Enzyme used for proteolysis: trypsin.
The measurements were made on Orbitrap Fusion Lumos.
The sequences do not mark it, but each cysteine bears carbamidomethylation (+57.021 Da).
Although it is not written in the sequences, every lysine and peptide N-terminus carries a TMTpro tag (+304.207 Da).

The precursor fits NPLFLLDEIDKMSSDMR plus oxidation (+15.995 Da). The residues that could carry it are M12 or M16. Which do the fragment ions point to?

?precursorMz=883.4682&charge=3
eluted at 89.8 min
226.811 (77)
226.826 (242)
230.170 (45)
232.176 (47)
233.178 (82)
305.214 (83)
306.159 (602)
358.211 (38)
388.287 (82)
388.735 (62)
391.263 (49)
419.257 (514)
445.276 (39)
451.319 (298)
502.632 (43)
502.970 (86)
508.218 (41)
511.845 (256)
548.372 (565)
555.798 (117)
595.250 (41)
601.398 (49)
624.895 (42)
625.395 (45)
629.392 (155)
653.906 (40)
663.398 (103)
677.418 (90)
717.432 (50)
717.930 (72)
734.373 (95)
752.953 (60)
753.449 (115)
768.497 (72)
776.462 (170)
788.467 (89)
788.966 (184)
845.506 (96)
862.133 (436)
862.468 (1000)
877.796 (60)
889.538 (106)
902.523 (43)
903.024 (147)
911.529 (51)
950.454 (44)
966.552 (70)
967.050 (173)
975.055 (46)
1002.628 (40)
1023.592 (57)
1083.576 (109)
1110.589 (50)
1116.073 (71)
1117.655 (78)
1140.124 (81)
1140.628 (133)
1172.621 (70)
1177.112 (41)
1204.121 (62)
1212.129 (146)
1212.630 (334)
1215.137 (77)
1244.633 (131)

y_2 at 306.159, y_4 at 508.218 and y_5 at 595.250 can be explained by M12 but not by M16. Answer: M12 (NPLFLLDEIDKM(+15.99)SSDMR).

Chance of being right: 0.99
Ions assigned: 306.16 = y_2 +MR; 508.22 = y_4 +SD; 595.25 = y_5 +S; 419.26 = b_1 +N; 629.39 = b_3 +PL; 776.46 = b_4 +F; 889.54 = b_5 +L; 1002.63 = b_6 +L; 1117.66 = b_7 +D; 1110.59 = y_7-64; 391.26 = a_1; 601.40 = a_3; 862.13 = precursor-64^3; 877.80 = precursor-17^3; 358.21 = PLF internal; 305.21 = cleaved tag; 862.47 = precursor-64^3 iso1